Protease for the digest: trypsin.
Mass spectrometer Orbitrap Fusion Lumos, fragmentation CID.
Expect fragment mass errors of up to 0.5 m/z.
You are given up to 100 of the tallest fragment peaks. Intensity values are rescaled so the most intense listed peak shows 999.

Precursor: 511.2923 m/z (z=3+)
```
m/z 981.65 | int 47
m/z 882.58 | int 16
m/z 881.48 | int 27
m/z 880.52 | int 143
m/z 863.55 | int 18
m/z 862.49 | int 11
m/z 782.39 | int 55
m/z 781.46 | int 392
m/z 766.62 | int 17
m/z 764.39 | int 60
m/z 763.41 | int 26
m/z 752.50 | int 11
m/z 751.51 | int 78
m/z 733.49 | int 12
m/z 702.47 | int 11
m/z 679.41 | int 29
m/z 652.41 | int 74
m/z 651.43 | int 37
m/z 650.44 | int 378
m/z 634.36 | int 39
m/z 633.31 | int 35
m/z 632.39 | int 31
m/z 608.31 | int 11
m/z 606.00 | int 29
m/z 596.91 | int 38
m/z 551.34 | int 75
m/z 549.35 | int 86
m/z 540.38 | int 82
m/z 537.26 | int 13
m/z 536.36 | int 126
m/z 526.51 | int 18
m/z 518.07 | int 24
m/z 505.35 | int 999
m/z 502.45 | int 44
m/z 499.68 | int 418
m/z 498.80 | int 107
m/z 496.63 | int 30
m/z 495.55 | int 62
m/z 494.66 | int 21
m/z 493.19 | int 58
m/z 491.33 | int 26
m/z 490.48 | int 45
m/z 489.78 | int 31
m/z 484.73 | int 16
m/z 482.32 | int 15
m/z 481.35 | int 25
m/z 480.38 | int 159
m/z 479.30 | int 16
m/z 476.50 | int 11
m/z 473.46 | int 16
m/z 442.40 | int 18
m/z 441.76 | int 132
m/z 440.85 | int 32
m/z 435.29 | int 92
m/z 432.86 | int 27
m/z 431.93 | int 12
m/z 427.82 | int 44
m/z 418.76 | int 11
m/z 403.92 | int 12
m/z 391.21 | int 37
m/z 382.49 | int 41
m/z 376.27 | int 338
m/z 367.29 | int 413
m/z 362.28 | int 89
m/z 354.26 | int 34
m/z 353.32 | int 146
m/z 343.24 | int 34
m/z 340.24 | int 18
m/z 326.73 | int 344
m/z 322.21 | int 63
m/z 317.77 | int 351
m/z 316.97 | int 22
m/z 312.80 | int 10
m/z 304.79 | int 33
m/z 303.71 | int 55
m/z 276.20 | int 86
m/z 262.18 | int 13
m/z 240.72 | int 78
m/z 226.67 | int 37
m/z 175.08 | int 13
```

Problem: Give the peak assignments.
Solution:
505.35	parent-H2O+++
367.29	b5-H2O++
781.46	y6
650.44	y5
326.73	b4++
376.27	b5++
480.38	b2
880.52	y7
441.76	b6++
536.36	y4
498.80	b7++
435.29	y3
549.35	b8++
276.20	b3++
540.38	b8-H2O++
751.51	b5
240.72	b2++
551.34	b3
652.41	b4
322.21	y2
764.39	y6-NH3
782.39	y6 isotope
981.65	y8
651.43	y5 isotope
391.21	y6++
343.24	b1
440.85	y7++
632.39	y5-H2O
606.00	b9++
679.41	b10++
881.48	y7 isotope
763.41	y6-H2O
481.35	b2 isotope
537.26	y4 isotope
752.50	b5 isotope

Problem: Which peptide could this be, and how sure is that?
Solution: [+229.1629]-LHATVMNTLFR
Confidence: 99%

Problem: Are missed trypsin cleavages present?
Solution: No missed sites.

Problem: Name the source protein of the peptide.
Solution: Activating signal cointegrator 1 complex subunit 1 (ASCC1, Q8N9N2), residues 304 to 314.

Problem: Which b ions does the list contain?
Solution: b1, b2, b3, b4, b5, b6, b7, b8, b9 and b10.